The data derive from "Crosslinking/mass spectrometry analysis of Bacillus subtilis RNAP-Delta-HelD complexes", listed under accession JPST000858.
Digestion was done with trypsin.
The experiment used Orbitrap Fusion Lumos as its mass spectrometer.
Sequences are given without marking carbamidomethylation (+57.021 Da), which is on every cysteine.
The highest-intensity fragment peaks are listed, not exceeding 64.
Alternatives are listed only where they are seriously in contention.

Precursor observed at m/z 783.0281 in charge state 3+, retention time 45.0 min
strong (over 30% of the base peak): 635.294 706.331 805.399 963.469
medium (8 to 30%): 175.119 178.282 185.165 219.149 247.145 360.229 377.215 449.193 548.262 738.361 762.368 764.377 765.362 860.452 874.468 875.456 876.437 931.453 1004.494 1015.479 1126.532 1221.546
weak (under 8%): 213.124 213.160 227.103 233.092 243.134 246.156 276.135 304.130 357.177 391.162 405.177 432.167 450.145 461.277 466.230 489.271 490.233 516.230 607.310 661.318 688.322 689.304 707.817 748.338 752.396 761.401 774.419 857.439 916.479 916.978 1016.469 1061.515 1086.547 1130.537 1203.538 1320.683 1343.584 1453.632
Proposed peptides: {"VFLEGDTLEGCYSAVASVCNR": "99%"}
Modified residues: only the fixed ones
Monoisotopic mass: 2346.0620 Da
Precursor error: +0.2 ppm
Explained intensity: 64%
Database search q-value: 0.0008
Residues the ladder does not order: V1-F2, G5-D6, C19-N20
Ions assigned: 175.119 y1+, 449.193 y3+, 548.262 y4+, 635.294 y5+, 706.331 y6+, 805.399 y7+, 876.437 y8+, 963.469 y9+, 1126.532 y10+, 1343.584 y12+, 247.145 b2+, 360.229 b3+, 489.271 b4+, 661.318 b6+, 762.368 b7+, 875.456 b8+, 1004.494 b9+, 1061.515 b10+, 1221.546 b11+, 432.167 y3-NH3+, 688.322 y6-H2O+, 689.304 y6-NH3+, 857.439 b8-H2O+, 1203.538 b11-H2O+, 1453.632 b13-H2O+, 219.149 a2+, 461.277 a4+, 243.134 internal-LE